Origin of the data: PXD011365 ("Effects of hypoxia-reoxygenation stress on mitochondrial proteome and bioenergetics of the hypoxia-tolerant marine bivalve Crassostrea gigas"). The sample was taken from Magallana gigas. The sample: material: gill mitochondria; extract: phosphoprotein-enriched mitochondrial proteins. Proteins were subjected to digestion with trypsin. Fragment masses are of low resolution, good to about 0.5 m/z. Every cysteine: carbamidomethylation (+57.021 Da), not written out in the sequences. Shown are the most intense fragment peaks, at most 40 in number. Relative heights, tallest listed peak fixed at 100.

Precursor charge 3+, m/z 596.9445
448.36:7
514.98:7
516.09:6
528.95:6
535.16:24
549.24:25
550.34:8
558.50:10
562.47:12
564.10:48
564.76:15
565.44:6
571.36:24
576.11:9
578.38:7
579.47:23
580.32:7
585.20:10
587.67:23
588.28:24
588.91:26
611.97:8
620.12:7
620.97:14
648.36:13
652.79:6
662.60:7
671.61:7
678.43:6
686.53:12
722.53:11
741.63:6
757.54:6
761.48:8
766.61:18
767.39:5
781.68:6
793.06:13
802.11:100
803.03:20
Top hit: SVACGDEHTALVTESGR (confidence 0.90)
Formula: C71H117N23O29S | Monoisotopic mass: 1787.8108 Da | Mass error: +0.5 ppm | Matched intensity: 40% | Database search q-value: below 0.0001 | Precursor neutral mass: 1787.812 Da
Interpreted peaks: y4 = 448.36, y5 +T = 549.24, y6 +V = 648.36, y7 +L = 761.48, y13(2+) = 686.53, y14(2+) +C = 766.61, y15(2+) +A = 802.11, b11(2+) = 571.36, b12(2+) +V = 620.97, b12-H2O(2+) = 611.97, y5+i = 550.34